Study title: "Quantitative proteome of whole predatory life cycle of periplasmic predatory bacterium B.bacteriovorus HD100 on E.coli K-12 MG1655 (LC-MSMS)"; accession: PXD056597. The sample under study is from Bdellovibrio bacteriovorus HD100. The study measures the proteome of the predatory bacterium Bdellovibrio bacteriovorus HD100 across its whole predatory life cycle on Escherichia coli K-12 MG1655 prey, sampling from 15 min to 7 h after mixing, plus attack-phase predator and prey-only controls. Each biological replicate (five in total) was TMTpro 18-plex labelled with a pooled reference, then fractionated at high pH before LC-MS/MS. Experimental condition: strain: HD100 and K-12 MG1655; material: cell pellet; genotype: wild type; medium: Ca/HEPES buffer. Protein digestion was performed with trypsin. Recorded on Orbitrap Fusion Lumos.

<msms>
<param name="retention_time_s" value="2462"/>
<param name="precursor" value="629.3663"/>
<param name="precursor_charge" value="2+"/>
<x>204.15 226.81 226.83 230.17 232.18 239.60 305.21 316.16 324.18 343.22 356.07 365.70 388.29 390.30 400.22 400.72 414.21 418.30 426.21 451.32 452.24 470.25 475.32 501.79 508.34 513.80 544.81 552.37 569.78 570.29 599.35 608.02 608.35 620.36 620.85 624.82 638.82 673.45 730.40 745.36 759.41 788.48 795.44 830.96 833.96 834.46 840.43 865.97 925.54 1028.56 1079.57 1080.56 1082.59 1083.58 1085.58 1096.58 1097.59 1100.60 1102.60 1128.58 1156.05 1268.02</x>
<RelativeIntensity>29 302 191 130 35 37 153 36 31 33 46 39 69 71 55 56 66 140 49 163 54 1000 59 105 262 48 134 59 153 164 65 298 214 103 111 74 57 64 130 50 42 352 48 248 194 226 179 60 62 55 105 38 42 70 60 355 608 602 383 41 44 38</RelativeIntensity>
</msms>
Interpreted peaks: y4 at 470.25, b5 at 788.48, y8 at 840.43, tag ion at 305.21, b1 at 418.30, p-NH3²⁺ at 620.85, p-H2O²⁺ at 620.36, a1 at 390.30, b4 at 673.45, b6 at 925.54, b2 at 475.32, y4-H2O at 452.24, b7²⁺ at 513.80, y3-NH3 at 316.16
Proposed sequence: [TMTpro]-IGVVDHTGR
How sure: 98%
Modified residues: a TMTpro tag on the N-terminus; Theoretical neutral mass: 1256.7162 Da; Mass error: +1.5 ppm; Cleavages seen: 6 of 8; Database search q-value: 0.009; Organism: Bdellovibrio bacteriovorus; Precursor neutral mass: 1256.718 Da; Residues whose order the peaks leave open: G8-R9